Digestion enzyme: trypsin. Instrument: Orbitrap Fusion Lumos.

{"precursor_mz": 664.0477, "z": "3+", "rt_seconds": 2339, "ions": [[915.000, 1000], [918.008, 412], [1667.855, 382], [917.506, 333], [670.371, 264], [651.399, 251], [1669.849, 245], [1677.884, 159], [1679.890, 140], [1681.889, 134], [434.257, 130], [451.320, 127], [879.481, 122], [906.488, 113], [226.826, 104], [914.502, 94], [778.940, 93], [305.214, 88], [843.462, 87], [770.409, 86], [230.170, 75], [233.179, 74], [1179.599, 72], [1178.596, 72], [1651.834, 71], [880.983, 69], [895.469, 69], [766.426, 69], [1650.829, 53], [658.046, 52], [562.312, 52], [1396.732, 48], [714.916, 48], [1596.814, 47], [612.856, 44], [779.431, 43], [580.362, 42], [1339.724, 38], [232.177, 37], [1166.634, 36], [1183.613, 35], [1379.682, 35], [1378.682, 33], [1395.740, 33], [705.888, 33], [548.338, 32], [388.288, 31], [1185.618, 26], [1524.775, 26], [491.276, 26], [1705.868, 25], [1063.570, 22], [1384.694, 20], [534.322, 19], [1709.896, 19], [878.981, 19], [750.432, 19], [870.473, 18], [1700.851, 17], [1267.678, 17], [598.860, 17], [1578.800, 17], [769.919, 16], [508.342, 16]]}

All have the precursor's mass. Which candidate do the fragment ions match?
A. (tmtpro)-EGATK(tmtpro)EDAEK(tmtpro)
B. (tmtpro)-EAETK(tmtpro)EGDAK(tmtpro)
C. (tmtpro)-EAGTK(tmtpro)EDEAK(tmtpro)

It's A: (tmtpro)-EGATK(tmtpro)EDAEK(tmtpro). Series b and y, matched ions: 17 for A, 4 for B and 13 for C.

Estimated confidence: near certain
What each peak is: {"451.320": "y1", "580.362": "y2", "651.399": "y3", "766.426": "y4", "895.469": "y5", "714.916": "y7++", "750.432": "y8++", "778.940": "y9++", "434.257": "b1", "491.276": "b2", "562.312": "b3", "548.338": "b5++", "612.856": "b6++", "1339.724": "b7", "670.371": "b7++", "705.888": "b8++", "770.409": "b9++", "534.322": "a3", "658.046": "precursor-H2O+++", "305.214": "whole tag"}